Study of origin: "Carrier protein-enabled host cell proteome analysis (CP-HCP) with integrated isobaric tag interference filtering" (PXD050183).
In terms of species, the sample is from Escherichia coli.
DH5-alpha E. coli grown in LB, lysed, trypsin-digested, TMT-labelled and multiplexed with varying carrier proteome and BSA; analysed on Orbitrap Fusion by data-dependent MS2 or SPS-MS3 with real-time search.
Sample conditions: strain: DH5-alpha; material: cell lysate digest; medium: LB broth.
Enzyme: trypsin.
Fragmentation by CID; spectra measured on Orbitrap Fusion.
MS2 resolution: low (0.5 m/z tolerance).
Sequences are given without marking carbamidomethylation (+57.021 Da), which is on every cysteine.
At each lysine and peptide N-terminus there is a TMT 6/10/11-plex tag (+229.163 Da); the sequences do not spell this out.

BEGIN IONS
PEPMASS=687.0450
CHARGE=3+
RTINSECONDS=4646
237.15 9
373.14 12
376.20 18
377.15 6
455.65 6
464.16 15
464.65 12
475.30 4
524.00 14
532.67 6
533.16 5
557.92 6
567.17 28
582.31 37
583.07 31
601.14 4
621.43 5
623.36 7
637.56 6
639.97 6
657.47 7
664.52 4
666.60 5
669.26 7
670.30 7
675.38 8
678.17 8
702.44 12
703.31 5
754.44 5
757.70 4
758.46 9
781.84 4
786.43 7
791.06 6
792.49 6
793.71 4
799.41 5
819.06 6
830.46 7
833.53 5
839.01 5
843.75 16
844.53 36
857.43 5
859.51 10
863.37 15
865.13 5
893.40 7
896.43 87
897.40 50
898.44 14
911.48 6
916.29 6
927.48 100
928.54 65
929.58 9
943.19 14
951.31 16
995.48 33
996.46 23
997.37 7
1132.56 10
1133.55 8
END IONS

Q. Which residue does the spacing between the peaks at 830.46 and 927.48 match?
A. The gap is 97.02, which matches proline (P), residue mass 97.05.

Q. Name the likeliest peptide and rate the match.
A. FFVASDVHPQTLDVVR [99%]

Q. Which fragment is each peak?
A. 373.14 y3 | 464.16 y8++ | 524.00 y9-H2O++ | 532.67 y9++ | 567.17 b8++ | 582.31 y10++ | 623.36 b3 | 639.97 y11++ | 702.44 y6 | 703.31 y6 13C | 786.43 b12++ | 830.46 y7 | 843.75 b13++ | 893.40 b14++ | 896.43 b6 | 897.40 b6 13C | 927.48 y8 | 928.54 y8 13C | 943.19 b15++ | 995.48 b7 | 996.46 b7 13C | 1132.56 b8 | 1133.55 b8 13C

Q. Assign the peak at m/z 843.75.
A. Peak m/z 843.75 -> b13++: the first 13 residues (FFVASDVHPQTLD), charge 2+.

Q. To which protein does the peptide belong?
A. Glycine dehydrogenase (decarboxylating) (gcvP, Q8XD33), residues 173 to 188.